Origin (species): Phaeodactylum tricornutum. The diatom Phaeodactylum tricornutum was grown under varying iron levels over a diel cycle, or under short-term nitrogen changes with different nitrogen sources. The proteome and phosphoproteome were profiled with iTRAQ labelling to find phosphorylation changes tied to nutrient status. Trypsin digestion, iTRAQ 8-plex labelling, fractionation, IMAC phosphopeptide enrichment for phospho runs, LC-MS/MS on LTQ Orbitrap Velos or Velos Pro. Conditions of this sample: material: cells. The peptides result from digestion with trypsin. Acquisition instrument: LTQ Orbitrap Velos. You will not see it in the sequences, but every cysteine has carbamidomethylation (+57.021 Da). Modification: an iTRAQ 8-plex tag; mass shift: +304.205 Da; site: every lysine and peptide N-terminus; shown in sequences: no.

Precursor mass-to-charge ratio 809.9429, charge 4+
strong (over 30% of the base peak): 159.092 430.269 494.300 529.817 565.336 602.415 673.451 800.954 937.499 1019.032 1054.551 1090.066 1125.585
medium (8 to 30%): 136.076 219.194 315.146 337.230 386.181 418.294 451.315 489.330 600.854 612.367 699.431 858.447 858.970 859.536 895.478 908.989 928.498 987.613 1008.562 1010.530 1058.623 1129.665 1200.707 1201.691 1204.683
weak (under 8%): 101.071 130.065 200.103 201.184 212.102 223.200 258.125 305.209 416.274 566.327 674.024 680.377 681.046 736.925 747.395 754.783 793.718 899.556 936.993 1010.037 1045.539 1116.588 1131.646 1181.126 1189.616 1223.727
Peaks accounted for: y1 = 451.315, y6 = 1131.646, y6++ = 566.327, y8++ = 680.377, y9++ = 736.925, y11++ = 800.954, y13++ = 908.989, y14++ = 937.499, y15++ = 1019.032, y16++ = 1054.551, y17++ = 1090.066, y18++ = 1125.585, y19++ = 1189.616, b1 = 418.294, b2 = 489.330, b3 = 602.415, b4 = 673.451, b5 = 859.536, b7 = 1058.623, b8 = 1129.665, b9 = 1200.707, y14-H2O++ = 928.498, y15-H2O++ = 1010.037, y15-NH3++ = 1010.530, y16-H2O++ = 1045.539, y18-H2O++ = 1116.588, internal QA = 200.103, internal AW = 258.125, internal WQ = 315.146, internal AWQ = 386.181, Q immonium = 101.071, Y immonium = 136.076, W immonium = 159.092
Likeliest peptide: LAIAWQAAAYGTDGAILDRETFFK (almost certain)
PTMs: only the fixed ones
Formula: C136[13C]14H230N36[15N]2O41
Calculated mass: 3235.7491 Da
Precursor mass error: -2.0 ppm
Protein: AAA+ ATPase domain-containing protein (PHATRDRAFT_44478, B7FU93)
Order taken from the database: T12-D13, G14-A15, L17-D18, R19-F23